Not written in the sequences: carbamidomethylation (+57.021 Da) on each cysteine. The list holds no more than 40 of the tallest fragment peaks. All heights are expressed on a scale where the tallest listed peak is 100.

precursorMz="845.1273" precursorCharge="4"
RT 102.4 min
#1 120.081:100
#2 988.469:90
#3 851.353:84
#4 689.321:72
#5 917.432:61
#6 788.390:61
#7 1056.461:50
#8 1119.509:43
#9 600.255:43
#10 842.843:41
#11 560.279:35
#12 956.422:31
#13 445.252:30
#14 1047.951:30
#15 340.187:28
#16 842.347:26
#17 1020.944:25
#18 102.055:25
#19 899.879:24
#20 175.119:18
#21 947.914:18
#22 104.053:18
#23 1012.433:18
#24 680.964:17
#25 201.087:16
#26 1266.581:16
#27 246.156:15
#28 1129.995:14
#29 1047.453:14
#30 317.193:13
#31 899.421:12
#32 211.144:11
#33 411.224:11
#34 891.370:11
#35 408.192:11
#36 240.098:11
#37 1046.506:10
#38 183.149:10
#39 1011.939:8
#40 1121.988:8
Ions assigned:
175.119 → y1 +R
246.156 → y2 +A
317.193 → y3 +A
445.252 → y4 +Q
560.279 → y5 +D
689.321 → y6 +E
788.390 → y7 +V
917.432 → y8 +E
988.469 → y9 +A
1119.509 → y10 +M
1266.581 → y11 +F
851.353 → b15^2+
899.879 → b16^2+ +P
600.255 → b16^3+
956.422 → b17^2+ +L
1020.944 → b18^2+ +E
680.964 → b18^3+
1056.461 → b19^2+ +A
1129.995 → b20^2+ +F
899.421 → y8-H2O
240.098 → b2-NH3
842.347 → b15-H2O^2+
842.843 → b15-NH3^2+
891.370 → b16-NH3^2+
947.914 → b17-NH3^2+
1011.939 → b18-H2O^2+
1012.433 → b18-NH3^2+
1047.453 → b19-H2O^2+
1047.951 → b19-NH3^2+
183.149 → int PL-CO
201.087 → int EA
211.144 → int PL
340.187 → int PLE
411.224 → int PLEA
102.055 → Imm-E
104.053 → Imm-M
120.081 → Imm-F
Ranking: {"QQFHSKPVDSDSDDDPLEAFMAEVEDQAAR": "99%"}
Mods: none
Formula: C142H213N39O55S
Calculated mass: 3376.4790 Da
Intensity explained: 98%
Bonds covered: 15 of 29
Protein's organism: Homo sapiens
Observed mass: 3376.480 Da

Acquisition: Organism(s): Homo sapiens. Sample conditions: material: bladder tissue; method: LC-MS/MS, Q Exactive HF. The digest was prepared with trypsin. MS2 fragmentation method: HCD.